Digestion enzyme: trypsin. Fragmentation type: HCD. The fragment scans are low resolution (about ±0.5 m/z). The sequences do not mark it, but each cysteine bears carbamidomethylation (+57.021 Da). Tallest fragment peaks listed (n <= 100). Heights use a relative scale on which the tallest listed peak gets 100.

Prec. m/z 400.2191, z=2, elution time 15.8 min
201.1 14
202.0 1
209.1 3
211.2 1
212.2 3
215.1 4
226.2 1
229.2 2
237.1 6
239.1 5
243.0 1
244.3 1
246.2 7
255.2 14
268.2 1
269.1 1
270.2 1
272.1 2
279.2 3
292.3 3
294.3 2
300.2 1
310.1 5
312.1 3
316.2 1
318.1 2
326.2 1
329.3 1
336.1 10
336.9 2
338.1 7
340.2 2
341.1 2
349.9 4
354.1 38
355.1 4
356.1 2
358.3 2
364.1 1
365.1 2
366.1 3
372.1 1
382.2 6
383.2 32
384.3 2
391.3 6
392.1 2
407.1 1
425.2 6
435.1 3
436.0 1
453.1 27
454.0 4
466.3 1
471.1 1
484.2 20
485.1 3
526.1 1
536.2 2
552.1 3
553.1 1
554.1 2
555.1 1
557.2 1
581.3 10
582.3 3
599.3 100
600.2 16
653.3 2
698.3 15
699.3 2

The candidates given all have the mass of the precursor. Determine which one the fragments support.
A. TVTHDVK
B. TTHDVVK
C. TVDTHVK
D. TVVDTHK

Answer C: TVDTHVK. Number of matched b and y ions: 8 for A, 6 for B, 12 for C and 6 for D.

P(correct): 0.99
Peaks accounted for:
mz,ion
201.1,b(2)
246.2,y(2)
383.2,y(3)
384.3,y(3) iso1
484.2,y(4)
485.1,y(4) iso1
581.3,y(5)-H2O
599.3,y(5)
600.2,y(5) iso1
698.3,y(6)
699.3,y(6) iso1